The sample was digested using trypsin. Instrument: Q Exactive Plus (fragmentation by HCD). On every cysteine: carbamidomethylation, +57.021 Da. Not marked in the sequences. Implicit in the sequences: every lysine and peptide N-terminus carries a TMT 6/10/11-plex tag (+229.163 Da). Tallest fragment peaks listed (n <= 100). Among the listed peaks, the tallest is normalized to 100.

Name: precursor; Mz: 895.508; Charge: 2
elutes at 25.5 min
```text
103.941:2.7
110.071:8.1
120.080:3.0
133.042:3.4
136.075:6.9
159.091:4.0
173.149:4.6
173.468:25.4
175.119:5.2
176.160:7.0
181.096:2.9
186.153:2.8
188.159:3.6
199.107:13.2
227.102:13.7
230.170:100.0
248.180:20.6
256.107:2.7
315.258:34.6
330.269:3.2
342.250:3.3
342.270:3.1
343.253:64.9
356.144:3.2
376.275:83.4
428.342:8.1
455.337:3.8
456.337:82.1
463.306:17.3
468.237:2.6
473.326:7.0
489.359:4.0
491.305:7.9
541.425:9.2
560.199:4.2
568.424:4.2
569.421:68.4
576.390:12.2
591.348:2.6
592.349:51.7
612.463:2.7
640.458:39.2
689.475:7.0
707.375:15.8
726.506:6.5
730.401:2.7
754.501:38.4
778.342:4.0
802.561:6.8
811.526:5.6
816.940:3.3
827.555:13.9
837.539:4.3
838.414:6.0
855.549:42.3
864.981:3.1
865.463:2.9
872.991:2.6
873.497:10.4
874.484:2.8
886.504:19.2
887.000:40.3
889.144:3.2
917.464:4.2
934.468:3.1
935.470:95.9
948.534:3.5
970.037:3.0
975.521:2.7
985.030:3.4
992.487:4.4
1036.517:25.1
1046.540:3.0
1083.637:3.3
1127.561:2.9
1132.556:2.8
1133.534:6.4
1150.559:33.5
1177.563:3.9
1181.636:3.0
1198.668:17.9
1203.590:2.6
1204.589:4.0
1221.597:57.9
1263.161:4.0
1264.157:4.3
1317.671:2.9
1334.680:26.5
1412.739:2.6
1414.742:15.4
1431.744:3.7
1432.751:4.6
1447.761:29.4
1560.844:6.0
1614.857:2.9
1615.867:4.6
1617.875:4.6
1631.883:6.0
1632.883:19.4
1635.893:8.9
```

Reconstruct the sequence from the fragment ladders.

Precursor m/z 895.508 at 2+ works out to 1789.001 Da neutral mass.

y-ion ladder, read starting at the C-terminus, from H2O plus a proton (19.018):
y1 376.275: +357.257 = K(+229.16)
y2 491.305: +115.030 = D
y3 592.349: +101.044 = T
y4 707.375: +115.026 = D
y5 838.414: +131.039 = M
y6 935.470: +97.056 = P
y7 1036.517: +101.047 = T
y8 1150.559: +114.042 = N
y9 1221.597: +71.038 = A
y10 1334.680: +113.083 = L/I
y11 1447.761: +113.081 = L/I
Whole peptide (MH+) minus the last y ion: 342.25 = L/I with the terminal +229.16

b ions: N-terminus first, starting mass one proton (1.007):
b1 343.253: +342.246 = L/I with the terminal +229.16
b2 456.337: +113.084 = L/I
b3 569.421: +113.084 = L/I
b4 640.458: +71.037 = A
b5 754.501: +114.043 = N
b6 855.549: +101.048 = T
b8 1083.637: +228.088 = a gap that fits M + P, or N + N (order open)
b9 1198.668: +115.031 = D
b11 1414.742: +216.074 = a gap that fits D + T, or E + S (order open)
From the last b ion to the whole peptide (MH+, less water): 357.26 = K(+229.16)

The matching sequence is ILIANTPMDTDK, which has a calculated mass of 1789.006 Da. These steps cannot tell L from I.

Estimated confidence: 0.99
Ion assignments: int(TP-H2O) at 181.096, int(TP) at 199.107, whole tag at 230.170, a1 at 315.258, b1 at 343.253, y1 at 376.275, a2 at 428.342, b2 at 456.337, y6 2+ at 468.237, y2 at 491.305, a3 at 541.425, int(PMDTD) at 560.199, b3 at 569.421, y3 at 592.349, a4 at 612.463, b4 at 640.458, y4 at 707.375, a5 at 726.506, b5 at 754.501, a6 at 827.555, b6-H2O at 837.539, y5 at 838.414, b6 at 855.549, parent-H2O 2+ at 886.504, parent-NH3 2+ at 887.000, y6-H2O at 917.464, y6 at 935.470, y7 at 1036.517, b8 at 1083.637, y8-H2O at 1132.556, y8-NH3 at 1133.534, y8 at 1150.559, b9-NH3 at 1181.636, b9 at 1198.668, y9-H2O at 1203.590, y9 at 1221.597, y10 at 1334.680, b11 at 1414.742, y11 at 1447.761